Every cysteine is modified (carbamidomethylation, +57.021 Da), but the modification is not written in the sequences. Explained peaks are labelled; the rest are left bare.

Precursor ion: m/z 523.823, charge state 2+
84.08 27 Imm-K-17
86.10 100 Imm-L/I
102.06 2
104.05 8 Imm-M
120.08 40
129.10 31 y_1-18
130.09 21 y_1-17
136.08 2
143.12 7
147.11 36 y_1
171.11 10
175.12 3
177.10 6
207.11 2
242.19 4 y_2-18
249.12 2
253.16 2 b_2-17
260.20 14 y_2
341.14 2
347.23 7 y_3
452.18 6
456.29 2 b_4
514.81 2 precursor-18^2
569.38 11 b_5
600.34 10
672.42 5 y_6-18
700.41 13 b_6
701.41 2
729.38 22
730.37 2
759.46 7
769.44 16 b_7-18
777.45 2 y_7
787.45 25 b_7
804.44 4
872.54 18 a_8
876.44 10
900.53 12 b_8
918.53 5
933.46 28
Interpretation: LRSVLMSLK [99%]
PTMs: none
Formula: C46H87N13O12S
Monoisotopic mass: 1045.6318 Da
Intensity explained: 67%
Cleavages seen: 6 of 8
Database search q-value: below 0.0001
Neutral mass: 1045.631 Da
Order not fixed by the main ion series: L1-R2, S3-V4

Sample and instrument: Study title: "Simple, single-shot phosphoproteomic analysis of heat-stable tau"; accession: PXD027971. Species listed for the study: Macaca mulatta and Rattus norvegicus. Sample conditions: material: dorsolateral prefrontal cortex; time: 7 years of age; age group: young; extract: heat-stable fraction, total lysate (unenriched). Digestion protease: trypsin. The experiment used Q Exactive as its mass spectrometer.